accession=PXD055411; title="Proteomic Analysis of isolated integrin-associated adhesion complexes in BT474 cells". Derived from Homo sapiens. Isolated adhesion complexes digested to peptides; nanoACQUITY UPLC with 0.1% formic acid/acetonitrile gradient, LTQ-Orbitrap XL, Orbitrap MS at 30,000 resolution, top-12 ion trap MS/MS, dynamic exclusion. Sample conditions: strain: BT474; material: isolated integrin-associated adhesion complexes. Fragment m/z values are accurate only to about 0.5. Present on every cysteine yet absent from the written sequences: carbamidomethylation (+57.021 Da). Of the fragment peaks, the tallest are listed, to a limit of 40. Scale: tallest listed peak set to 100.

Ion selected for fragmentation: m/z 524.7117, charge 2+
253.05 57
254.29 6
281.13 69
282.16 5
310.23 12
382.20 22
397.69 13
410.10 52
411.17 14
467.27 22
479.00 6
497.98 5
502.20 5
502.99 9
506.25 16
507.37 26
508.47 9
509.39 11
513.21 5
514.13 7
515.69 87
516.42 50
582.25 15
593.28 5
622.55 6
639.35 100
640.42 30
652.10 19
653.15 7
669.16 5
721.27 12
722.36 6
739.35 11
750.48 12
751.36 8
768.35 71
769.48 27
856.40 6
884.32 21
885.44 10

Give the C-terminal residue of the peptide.
K (lysine).

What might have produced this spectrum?
[-17.0265]-CHEGGQSYK [0.99]

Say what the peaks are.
[(310.23, "y2+"), (582.25, "y5+"), (639.35, "y6+"), (768.35, "y7+"), (281.13, "b2+"), (410.10, "b3+"), (467.27, "b4+"), (652.10, "b6+"), (739.35, "b7+"), (507.37, "y4-H2O+"), (750.48, "y7-H2O+"), (506.25, "b5-H2O+"), (721.27, "b7-H2O+"), (884.32, "b8-H2O+"), (253.05, "a2+"), (382.20, "a3+"), (515.69, "precursor-H2O++"), (411.17, "b3+ M+1"), (508.47, "y4-H2O+ M+1"), (640.42, "y6+ M+1"), (653.15, "b6+ M+1"), (769.48, "y7+ M+1"), (885.44, "b8-H2O+ M+1")]